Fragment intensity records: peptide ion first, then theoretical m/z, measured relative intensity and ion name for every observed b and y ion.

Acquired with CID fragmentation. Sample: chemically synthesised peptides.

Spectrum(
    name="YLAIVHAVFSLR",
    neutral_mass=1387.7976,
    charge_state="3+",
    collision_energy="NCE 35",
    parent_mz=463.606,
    mzs=[175.1190,188.1212,277.1547,288.2030,311.1896,346.7081,348.1918,349.2052,375.2350,415.2376,434.2580,464.7718,507.7922,521.3138,522.3035,551.3082,556.8324,560.3442,613.3744,621.3719,692.4090,697.4032,768.4403,829.4679,867.5087,928.5363],
    intensities=[1.3,0.2,18.2,0.9,0.6,1.0,3.3,2.2,1.0,3.9,1.6,0.1,0.4,9.8,4.6,0.8,100.0,0.8,9.3,1.8,2.9,0.4,0.2,1.0,0.1,0.2],
    ion=["y1","y3²⁺","b2","y2","y5²⁺","y6²⁺","b3","b6²⁺","y3","y7²⁺","b8²⁺","y8²⁺","b9²⁺","y9²⁺","y4","b10²⁺","y10²⁺","b5","y11²⁺","y5","y6","b6","b7","y7","b8","y8"]
)

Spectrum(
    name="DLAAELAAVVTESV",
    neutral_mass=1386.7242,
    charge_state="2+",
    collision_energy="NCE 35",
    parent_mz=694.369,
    mzs=[205.1183,229.1183,300.1554,334.1609,371.1925,435.2086,500.2351,534.2770,613.3192,633.3454,704.3825,755.3934,775.4196,854.4618,888.5037,953.5302,1017.5463,1054.5779,1088.5834,1159.6205,1183.6205,1270.6525,1272.7046],
    intensities=[3.3,5.7,6.5,1.1,24.1,30.8,25.0,100.0,39.2,44.5,8.8,42.4,17.9,95.5,25.0,57.9,5.6,9.0,8.3,1.4,3.2,9.6,2.1],
    ion=["y2","b2","b3","y3","b4","y4","b5","y5","b6","y6","y7","b8","y8","b9","y9","b10","y10","b11","y11","y12","b12","b13","y13"]
)

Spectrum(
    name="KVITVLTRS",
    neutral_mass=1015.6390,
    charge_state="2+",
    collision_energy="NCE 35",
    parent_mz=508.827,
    mzs=[228.1707,262.1510,271.1891,288.1792,338.7030,341.2547,363.1987,378.2549,395.2451,442.3024,456.3055,476.2827,541.3708,575.3511,654.4549,676.3988,755.5026,789.4828,888.5513,911.6036],
    intensities=[2.0,1.1,0.2,0.1,0.4,1.8,2.1,0.4,1.2,24.5,100.0,5.5,2.7,3.7,3.2,8.1,0.4,13.5,13.1,6.7],
    ion=["b2","y2","b5²⁺","y5²⁺","y6²⁺","b3","y3","b7²⁺","y7²⁺","b4","b8²⁺","y4","b5","y5","b6","y6","b7","y7","y8","b8"]
)

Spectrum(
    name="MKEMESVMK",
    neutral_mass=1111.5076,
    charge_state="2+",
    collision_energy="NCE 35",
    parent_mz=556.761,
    mzs=[260.1427,278.1533,297.1518,325.1378,377.2217,389.1853,418.1880,427.1933,464.2537,491.2408,520.2258,593.2963,649.2684,724.3368,736.3004,835.3688,853.3794,966.4093,981.4744],
    intensities=[17.3,3.7,0.4,0.2,1.4,13.0,0.2,0.6,12.7,24.9,3.9,9.1,6.0,27.9,0.9,13.9,100.0,10.2,9.8],
    ion=["b2","y2","y5²⁺","b5²⁺","y3","b3","b7²⁺","y7²⁺","y4","y8²⁺","b4","y5","b5","y6","b6","b7","y7","b8","y8"]
)

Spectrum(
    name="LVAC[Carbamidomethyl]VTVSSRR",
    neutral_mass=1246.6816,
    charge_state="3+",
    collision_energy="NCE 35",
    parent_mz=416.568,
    mzs=[166.1137,175.1190,209.6297,213.1598,253.1457,284.1969,302.6799,331.2201,353.2037,402.7379,418.2521,444.2275,482.7533,505.2841,518.2719,537.2922,543.2960,567.8060,604.3525,644.3436,705.4002,743.4120,804.4686,830.4440,917.4761],
    intensities=[0.1,0.5,0.1,8.6,0.1,0.7,0.2,1.0,0.5,2.2,0.1,0.1,4.5,0.1,100.0,0.2,0.1,5.3,0.1,0.1,0.1,0.1,0.1,0.1,0.1],
    ion=["y2²⁺","y1","y3²⁺","b2","y4²⁺","b3","y5²⁺","y2","y6²⁺","y7²⁺","y3","b4","y8²⁺","y4","y9²⁺","b10²⁺","b5","y10²⁺","y5","b6","y6","b7","y7","b8","b9"]
)

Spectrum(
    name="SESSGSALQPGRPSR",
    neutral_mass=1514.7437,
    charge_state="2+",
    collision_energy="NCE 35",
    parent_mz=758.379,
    mzs=[217.0819,262.1510,304.1139,359.2037,391.1460,399.2225,448.1674,455.7645,491.2831,515.3049,534.7991,535.1995,563.3098,572.3263,579.2809,606.2366,606.8258,650.3419,669.3791,671.3233,714.8631,719.3206,797.4377,847.3792,910.5217,944.4319,981.5588,1001.4534,1068.5908,1125.6123,1157.5546,1212.6444,1254.6073,1299.6764,1341.6393],
    intensities=[0.4,0.4,1.2,14.6,0.5,2.1,0.6,2.2,4.2,1.2,4.8,4.8,5.5,1.1,0.5,2.1,6.8,100.0,19.9,0.5,2.8,5.8,3.3,3.0,2.1,0.3,1.0,0.6,0.3,1.8,15.7,0.5,0.3,0.4,4.7],
    ion=["b2","y2","b3","y3","b4","y7²⁺","b5","y8²⁺","y9²⁺","y4","y10²⁺","b6","y11²⁺","y5","b12²⁺","b7","y12²⁺","y13²⁺","y6","b14²⁺","y14²⁺","b8","y7","b9","y8","b10","y9","b11","y10","y11","b12","y12","b13","y13","b14"]
)